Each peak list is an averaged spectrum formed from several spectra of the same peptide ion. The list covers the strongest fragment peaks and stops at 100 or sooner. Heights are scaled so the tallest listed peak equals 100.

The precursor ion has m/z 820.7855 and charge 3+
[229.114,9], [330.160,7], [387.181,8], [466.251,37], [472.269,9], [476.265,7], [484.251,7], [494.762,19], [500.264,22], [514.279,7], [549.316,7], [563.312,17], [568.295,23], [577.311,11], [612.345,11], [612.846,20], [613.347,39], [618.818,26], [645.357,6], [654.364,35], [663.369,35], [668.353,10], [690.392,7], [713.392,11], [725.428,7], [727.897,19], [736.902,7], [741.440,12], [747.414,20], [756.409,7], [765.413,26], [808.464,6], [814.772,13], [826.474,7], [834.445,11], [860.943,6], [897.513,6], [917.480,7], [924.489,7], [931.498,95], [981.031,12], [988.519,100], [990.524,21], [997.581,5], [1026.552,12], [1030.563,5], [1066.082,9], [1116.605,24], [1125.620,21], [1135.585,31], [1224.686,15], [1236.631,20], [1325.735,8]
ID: VETGIIKPGMVVTFGPSGLTTEVK (99%)
Matched intensity: 88%
Order not shown by the fragments: V1-E2, P8-M10, T21-K24
Ions assigned:
y10	988.519
y9	931.498
b6	613.347
y9^2	466.251
b13^2	663.369
b13-H2O^2	654.364
y11	1135.585
y12^2	618.818
b15^2	765.413
y22^2	1116.605
y11^2	568.295
b5	500.264
b11	1125.620
y12	1236.631
y7	747.414
b12^2	612.846
y10^2	494.762
b14-H2O^2	727.897
b11^2	563.312
b12	1224.686
precursor-H2O^3	814.772
y19^2	981.031
b7	741.440
b10	1026.552
y8	834.445
y5	577.311
y13^2	668.353
b2	229.114
y21^2	1066.082
a5	472.269
b4	387.181
b13	1325.735
b3	330.160
b15-H2O^2	756.409
b14^2	736.902
y6	690.392
y18^2	924.489
PGMVV internal	484.251
y4	476.265

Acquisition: The analysed material came from Zea mays. The fragments were produced by CID.